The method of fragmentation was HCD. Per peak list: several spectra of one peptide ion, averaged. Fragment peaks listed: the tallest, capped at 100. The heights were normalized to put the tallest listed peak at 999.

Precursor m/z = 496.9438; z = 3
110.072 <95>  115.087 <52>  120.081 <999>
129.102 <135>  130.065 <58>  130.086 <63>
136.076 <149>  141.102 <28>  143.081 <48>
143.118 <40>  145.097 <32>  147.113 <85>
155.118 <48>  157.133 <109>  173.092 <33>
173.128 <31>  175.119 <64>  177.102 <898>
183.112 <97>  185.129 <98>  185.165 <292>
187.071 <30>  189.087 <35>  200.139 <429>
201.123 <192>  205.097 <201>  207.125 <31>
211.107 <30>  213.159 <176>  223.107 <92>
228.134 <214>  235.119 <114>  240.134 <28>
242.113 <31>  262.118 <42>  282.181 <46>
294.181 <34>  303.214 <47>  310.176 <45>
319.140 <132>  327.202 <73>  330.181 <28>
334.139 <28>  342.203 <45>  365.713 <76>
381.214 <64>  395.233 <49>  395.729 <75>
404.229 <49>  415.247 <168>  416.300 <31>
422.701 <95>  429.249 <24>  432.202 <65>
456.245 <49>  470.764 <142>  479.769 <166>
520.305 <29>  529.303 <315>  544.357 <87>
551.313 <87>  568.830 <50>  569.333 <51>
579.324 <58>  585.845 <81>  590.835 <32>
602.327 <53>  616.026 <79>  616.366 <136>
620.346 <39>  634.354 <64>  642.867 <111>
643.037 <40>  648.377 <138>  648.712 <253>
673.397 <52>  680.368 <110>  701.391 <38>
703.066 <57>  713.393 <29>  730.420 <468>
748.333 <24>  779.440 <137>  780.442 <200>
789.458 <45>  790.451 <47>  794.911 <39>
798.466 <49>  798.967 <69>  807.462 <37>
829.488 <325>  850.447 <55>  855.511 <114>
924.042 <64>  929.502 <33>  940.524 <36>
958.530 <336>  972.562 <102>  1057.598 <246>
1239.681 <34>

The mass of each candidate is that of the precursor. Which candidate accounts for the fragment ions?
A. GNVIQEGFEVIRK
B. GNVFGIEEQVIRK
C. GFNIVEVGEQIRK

Answer: C

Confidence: 99%
Fragment ions: 120.08 F immonium, 177.10 a2, 730.42 y6, 200.14 y3-NH3++, 958.53 y8, 829.49 y7, 529.30 y9++, 185.17 internal IV-CO, 1057.60 y9, 228.13 internal NI, 205.10 b2, 213.16 internal IV, 415.25 y7++, 479.77 y8++, 470.76 y8-H2O++, 129.10 y1-H2O, 319.14 b3, 642.87 y11++, 544.36 y4, 147.11 y1, 585.85 y10++, 365.71 y6++, 327.20 internal NIV, 634.35 y11-NH3++, 130.09 y1-NH3, 673.40 y5, 456.25 internal NIVE, 303.21 y2, 342.20 internal IVE, 262.12 internal FN, 940.52 y8-H2O, 416.30 y3, 187.07 internal GE, 713.39 y6-NH3